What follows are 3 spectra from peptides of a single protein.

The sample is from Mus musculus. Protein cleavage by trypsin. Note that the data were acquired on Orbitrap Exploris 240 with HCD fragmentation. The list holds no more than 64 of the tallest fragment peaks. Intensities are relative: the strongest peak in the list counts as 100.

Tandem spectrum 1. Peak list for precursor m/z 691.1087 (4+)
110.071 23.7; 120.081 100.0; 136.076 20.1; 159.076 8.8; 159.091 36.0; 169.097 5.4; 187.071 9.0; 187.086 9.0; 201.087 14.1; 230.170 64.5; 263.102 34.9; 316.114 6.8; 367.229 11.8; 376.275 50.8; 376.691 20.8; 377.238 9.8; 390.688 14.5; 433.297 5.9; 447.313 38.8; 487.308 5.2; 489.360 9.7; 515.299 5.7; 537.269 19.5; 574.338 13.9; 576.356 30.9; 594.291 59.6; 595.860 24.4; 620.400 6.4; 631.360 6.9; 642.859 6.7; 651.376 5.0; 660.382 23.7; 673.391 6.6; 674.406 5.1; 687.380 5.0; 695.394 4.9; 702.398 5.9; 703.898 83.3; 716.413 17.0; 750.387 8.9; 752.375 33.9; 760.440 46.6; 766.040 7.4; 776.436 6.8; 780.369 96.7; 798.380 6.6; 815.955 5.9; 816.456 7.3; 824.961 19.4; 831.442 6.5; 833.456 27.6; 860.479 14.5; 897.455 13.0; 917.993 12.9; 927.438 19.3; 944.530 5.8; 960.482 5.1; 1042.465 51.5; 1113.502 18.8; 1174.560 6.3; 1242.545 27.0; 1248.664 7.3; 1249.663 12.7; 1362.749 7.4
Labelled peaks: immonium F = 120.08, internal-DA-CO = 159.08, immonium W = 159.09, internal-DA = 187.07, internal-AE = 201.09, whole tag = 230.17, internal-FD = 263.10, internal-DAE = 316.11, y1 = 376.28, b1 = 377.24, y2 = 447.31, internal-EK(+229.16) = 487.31, b2 = 537.27, internal-SEK(+229.16) = 574.34, y3 = 576.36, b3 = 594.29, y7²⁺ = 595.86, internal-SEK(+229.16)G = 631.36, y8-H2O²⁺ = 651.38, y8²⁺ = 660.38, y9²⁺ = 703.90, a4 = 752.38, y10²⁺ = 760.44, y5 = 776.44, b4 = 780.37, y11-H2O²⁺ = 815.96, y11-H2O²⁺ isotope = 816.46, y11²⁺ = 824.96, y6 = 833.46, y12²⁺ = 860.48, y13²⁺ = 917.99, b5 = 927.44, b6 = 1042.47, b7 = 1113.50, b8 = 1242.55
ID: (+229.16)-FC(+57.02)GWFDAELSEK(+229.16)GAEEAK(+229.16) (prob. 0.99)

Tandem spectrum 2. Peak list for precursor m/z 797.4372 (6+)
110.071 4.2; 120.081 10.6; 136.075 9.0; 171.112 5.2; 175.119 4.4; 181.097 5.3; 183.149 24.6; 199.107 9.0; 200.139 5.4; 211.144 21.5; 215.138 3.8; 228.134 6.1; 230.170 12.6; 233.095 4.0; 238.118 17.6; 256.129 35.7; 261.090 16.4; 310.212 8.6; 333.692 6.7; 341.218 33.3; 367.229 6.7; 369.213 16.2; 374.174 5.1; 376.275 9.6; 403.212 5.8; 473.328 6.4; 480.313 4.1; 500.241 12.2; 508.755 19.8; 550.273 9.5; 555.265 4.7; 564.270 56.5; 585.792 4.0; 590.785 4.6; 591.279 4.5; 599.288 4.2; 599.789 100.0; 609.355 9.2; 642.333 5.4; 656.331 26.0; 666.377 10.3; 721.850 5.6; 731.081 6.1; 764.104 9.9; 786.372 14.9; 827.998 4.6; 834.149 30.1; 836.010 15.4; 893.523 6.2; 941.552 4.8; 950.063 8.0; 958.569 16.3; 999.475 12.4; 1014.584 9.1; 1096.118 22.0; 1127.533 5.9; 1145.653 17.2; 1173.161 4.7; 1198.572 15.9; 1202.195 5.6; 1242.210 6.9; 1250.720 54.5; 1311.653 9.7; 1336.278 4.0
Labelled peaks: immonium H = 110.07, immonium Y = 136.08, internal-GI = 171.11, y1 = 175.12, internal-PT-H2O = 181.10, internal-LP-CO = 183.15, internal-PT = 199.11, internal-LN-CO = 200.14, internal-LP = 211.14, internal-LN = 228.13, whole tag = 230.17, internal-ME-CO = 233.10, internal-PTG-H2O = 238.12, internal-PTG = 256.13, internal-ME = 261.09, internal-PIV = 310.21, b4²⁺ = 333.69, internal-LNL = 341.22, b1 = 367.23, internal-LPTG = 369.21, internal-IME = 374.17, y3 = 403.21, b2 = 480.31, b7²⁺ = 500.24, b8-H2O²⁺ = 555.27, b8²⁺ = 564.27, b9-H2O²⁺ = 590.79, b9-NH3²⁺ = 591.28, b9²⁺ = 599.79, b3 = 609.36, b10²⁺ = 656.33, b4 = 666.38, b11²⁺ = 721.85, y14³⁺ = 731.08, y15³⁺ = 764.10, b12²⁺ = 786.37, y17³⁺ = 834.15, y10²⁺ = 836.01, y11²⁺ = 893.52, y6-NH3 = 941.55, y12²⁺ = 950.06, y6 = 958.57, b7 = 999.48, y13²⁺ = 1014.58, y14²⁺ = 1096.12, b8 = 1127.53, y15²⁺ = 1145.65, b9 = 1198.57, y16²⁺ = 1202.20, y17-NH3²⁺ = 1242.21, y17²⁺ = 1250.72, b10 = 1311.65
ID: (+229.16)-HLEGMSDQAIMELNLPTGIPIVYELDQNLK(+229.16)PTK(+229.16)PMR (prob. 0.99)

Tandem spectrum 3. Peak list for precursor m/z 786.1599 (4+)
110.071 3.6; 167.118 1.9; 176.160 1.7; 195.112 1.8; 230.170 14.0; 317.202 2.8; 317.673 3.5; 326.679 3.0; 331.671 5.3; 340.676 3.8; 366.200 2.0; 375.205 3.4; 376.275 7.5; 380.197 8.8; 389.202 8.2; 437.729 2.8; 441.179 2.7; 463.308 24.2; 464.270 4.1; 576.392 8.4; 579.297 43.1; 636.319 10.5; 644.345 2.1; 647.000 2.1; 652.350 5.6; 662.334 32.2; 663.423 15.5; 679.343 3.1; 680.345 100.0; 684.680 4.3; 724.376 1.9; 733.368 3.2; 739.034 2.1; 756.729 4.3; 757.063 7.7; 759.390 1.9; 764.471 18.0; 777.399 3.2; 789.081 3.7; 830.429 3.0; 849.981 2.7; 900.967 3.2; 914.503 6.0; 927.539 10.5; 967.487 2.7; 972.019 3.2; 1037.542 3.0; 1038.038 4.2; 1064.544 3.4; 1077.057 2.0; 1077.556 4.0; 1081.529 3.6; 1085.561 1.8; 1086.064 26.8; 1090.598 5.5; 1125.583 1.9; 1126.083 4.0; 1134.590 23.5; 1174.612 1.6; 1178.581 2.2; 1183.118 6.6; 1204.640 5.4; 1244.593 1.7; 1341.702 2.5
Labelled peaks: immonium H = 110.07, internal-PP-CO = 167.12, internal-PP = 195.11, whole tag = 230.17, b1 = 317.20, y1 = 376.28, internal-TSIS = 389.20, internal-NYY = 441.18, y2 = 463.31, b2 = 464.27, y3 = 576.39, b3 = 579.30, a4 = 652.35, b4-H2O = 662.33, y4 = 663.42, b4 = 680.35, b14³⁺ = 684.68, y14³⁺ = 724.38, b15³⁺ = 739.03, y15³⁺ = 756.73, y15³⁺ isotope = 757.06, b5-H2O = 759.39, y5 = 764.47, b5 = 777.40, y16³⁺ = 789.08, internal-PMDEK(+229.16) = 830.43, y10²⁺ = 849.98, b12²⁺ = 900.97, y11²⁺ = 914.50, y6 = 927.54, internal-PMDEK(+229.16)H = 967.49, y12²⁺ = 972.02, y13²⁺ = 1037.54, y13²⁺ isotope = 1038.04, y14-H2O²⁺ = 1077.06, y14-NH3²⁺ = 1077.56, y14²⁺ = 1086.06, y7 = 1090.60, y15-H2O²⁺ = 1125.58, y15-NH3²⁺ = 1126.08, y15²⁺ = 1134.59, y16-NH3²⁺ = 1174.61, y16²⁺ = 1183.12, y8 = 1204.64, y9 = 1341.70
ID: (+229.16)-SFDTPPPPMDEK(+229.16)HNYYTSISK(+229.16) (prob. 0.99)

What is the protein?
Phosphoglycerate mutase 2 (Pgam2, O70250).

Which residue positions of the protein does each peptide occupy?
FCGWFDAELSEKGAEEAK (22-39), SFDTPPPPMDEKHNYYTSISK (118-138), HLEGMSDQAIMELNLPTGIPIVYELDQNLKPTKPMR (196-231).

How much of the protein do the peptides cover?
Coverage by residue: 75 of 253 (30%).